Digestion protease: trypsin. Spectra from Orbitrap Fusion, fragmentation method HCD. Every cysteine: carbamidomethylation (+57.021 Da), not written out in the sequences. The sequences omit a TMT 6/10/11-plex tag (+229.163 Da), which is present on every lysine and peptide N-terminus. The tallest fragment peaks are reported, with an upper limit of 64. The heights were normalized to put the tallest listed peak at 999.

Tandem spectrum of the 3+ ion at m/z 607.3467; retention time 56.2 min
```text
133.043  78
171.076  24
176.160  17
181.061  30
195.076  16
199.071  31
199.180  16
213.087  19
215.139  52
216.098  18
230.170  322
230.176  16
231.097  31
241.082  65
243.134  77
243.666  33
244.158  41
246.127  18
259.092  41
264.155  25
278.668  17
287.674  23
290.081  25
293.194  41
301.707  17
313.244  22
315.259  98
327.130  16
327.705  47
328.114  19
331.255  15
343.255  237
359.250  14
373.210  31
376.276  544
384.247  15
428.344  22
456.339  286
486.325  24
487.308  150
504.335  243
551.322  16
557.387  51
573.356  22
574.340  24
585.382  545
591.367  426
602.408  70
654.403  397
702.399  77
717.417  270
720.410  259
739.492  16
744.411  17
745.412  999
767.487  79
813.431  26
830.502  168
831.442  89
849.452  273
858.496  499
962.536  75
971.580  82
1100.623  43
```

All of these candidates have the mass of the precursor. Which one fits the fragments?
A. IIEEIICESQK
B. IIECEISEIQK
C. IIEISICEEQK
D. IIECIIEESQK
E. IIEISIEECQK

Pick D, IIECIIEESQK. Per candidate, the matched b and y ions number 8 for A, 6 for B, 5 for C, 13 for D and 5 for E.

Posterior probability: 99%
Fragment ions: 376.276: y_1 | 504.335: y_2 | 591.367: y_3 | 720.410: y_4 | 849.452: y_5 | 962.536: y_6 | 343.255: b_1 | 456.339: b_2 | 585.382: b_3 | 745.412: b_4 | 858.496: b_5 | 971.580: b_6 | 1100.623: b_7 | 359.250: y_1-17 | 486.325: y_2-18 | 487.308: y_2-17 | 244.158: y_2-17(2+) | 573.356: y_3-18 | 574.340: y_3-17 | 287.674: y_3-17(2+) | 702.399: y_4-18 | 831.442: y_5-18 | 315.259: a_1 | 428.344: a_2 | 557.387: a_3 | 717.417: a_4 | 830.502: a_5 | 215.139: int. IE-28 | 216.098: int. SQ | 231.097: int. EE-28 | 241.082: int. EE-18 | 243.134: int. IE | 259.092: int. EE | 290.081: int. EC | 133.043: Imm-C(cam) | 230.170: whole tag